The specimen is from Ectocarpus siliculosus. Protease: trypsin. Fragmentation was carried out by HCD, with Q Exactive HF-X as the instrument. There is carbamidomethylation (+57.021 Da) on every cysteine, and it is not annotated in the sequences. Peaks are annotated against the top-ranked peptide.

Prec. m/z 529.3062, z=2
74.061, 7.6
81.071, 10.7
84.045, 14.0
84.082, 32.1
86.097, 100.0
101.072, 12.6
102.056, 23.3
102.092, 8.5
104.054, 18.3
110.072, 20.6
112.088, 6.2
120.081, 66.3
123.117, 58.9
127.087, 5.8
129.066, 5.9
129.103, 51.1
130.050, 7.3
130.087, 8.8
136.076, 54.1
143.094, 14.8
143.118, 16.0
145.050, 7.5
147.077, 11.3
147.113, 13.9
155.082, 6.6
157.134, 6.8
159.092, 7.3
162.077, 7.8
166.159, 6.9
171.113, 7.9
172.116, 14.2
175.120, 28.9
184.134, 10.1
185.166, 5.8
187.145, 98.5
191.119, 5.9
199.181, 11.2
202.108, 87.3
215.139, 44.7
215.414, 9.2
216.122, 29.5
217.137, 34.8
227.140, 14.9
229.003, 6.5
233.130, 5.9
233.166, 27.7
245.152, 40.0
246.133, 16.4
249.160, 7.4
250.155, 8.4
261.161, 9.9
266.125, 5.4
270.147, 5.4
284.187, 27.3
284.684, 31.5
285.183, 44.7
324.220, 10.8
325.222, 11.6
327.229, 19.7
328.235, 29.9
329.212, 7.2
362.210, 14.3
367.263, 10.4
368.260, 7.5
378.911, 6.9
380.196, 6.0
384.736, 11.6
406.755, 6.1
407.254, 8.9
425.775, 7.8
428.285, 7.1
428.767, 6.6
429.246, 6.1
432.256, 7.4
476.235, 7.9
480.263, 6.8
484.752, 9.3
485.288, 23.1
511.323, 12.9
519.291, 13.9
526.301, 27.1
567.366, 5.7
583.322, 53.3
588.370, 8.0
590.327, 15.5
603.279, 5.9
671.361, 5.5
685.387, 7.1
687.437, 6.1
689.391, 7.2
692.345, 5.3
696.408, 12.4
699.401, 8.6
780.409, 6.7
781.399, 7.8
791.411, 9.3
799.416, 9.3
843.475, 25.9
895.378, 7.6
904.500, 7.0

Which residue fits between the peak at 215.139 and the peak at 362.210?
The spacing comes out at 147.071. That corresponds to phenylalanine (F), residue mass 147.068.

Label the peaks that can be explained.
147.113 y1 +K
429.246 y5
526.301 y6 +P
583.322 y7 +G
696.408 y8 +I
843.475 y9 +F
215.139 b2 +TI
362.210 b3 +F
129.103 y1-H2O
130.087 y1-NH3
74.061 a1
187.145 a2
380.196 int. PPGAG
84.082 immonium K-NH3
86.097 immonium L/I
120.081 immonium F

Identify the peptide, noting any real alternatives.
TIFIGPPGAGK
Reliability: high, 99%